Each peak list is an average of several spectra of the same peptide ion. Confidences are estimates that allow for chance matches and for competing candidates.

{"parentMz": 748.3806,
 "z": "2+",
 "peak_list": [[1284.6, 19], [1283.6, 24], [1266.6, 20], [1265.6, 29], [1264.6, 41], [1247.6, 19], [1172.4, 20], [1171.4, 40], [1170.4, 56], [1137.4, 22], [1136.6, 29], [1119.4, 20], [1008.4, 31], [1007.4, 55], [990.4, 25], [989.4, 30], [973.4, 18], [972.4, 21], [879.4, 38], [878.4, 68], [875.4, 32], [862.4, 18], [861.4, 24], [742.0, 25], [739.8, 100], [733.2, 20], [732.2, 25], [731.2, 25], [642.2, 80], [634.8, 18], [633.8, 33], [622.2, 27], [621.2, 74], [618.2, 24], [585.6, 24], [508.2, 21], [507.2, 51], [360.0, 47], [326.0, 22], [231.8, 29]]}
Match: LVIYEQENFQGR
Confidence: 99%
Modifications: none | Elemental formula: C67H102N18O21 | Bond coverage: 8 of 11 | Order taken from the database: L1-V2, Q6-E7, G11-R12
Assignments: parent-H2O²⁺ = 739.8 | y10²⁺ = 642.2 | y5 = 621.2 | y7 = 878.4 | y9 = 1170.4 | y8 = 1007.4 | y4 = 507.2 | y3 = 360.0 | b10 = 1264.6 | y9 13C = 1171.4 | y7 13C = 879.4 | b7 = 875.4 | y8 13C = 1008.4 | b8 = 989.4 | b10 13C = 1265.6 | b9 = 1136.6 | y5 13C = 622.2 | y9²⁺ = 585.6 | y7-NH3 = 861.4 | y10 = 1283.6 | b5 = 618.2 | b9 13C = 1137.4 | b8-NH3 = 972.4 | y4 13C = 508.2 | b9-NH3 = 1119.4 | b10-NH3 = 1247.6 | y10 13C = 1284.6

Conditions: This one is from Danio rerio. Fragmentation: CID. Fragment m/z values are accurate only to about 0.5.